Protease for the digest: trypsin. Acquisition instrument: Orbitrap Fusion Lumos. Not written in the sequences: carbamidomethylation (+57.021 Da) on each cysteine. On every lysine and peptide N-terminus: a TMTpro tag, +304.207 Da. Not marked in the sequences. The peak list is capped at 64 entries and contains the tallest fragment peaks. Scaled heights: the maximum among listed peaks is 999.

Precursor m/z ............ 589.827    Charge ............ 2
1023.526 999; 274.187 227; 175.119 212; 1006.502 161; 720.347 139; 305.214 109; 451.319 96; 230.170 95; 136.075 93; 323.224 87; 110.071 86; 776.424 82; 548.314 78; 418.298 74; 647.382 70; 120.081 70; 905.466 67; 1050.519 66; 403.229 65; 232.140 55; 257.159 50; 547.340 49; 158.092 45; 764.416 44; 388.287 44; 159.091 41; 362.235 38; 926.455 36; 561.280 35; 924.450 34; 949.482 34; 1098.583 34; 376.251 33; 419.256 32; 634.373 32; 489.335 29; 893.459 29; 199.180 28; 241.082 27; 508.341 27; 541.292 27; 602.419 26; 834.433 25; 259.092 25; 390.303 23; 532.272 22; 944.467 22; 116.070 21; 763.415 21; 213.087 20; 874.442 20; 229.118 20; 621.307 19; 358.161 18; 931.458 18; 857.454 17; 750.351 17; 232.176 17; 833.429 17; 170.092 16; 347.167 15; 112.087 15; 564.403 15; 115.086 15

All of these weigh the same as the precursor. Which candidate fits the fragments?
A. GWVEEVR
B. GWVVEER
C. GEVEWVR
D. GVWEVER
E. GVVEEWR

Which one? A, GWVEEVR.

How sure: 0.99
Identified fragments:
ion	m/z
y1 +R	175.119
y2 +V	274.187
y3 +E	403.229
y4 +E	532.272
b1 +G	362.235
b2 +W	548.314
b3 +V	647.382
b4 +E	776.424
b5 +E	905.466
y1-NH3	158.092
y2-NH3	257.159
int(VEE)	358.161
immonium R-NH3	112.087
immonium W	159.091
intact tag	305.214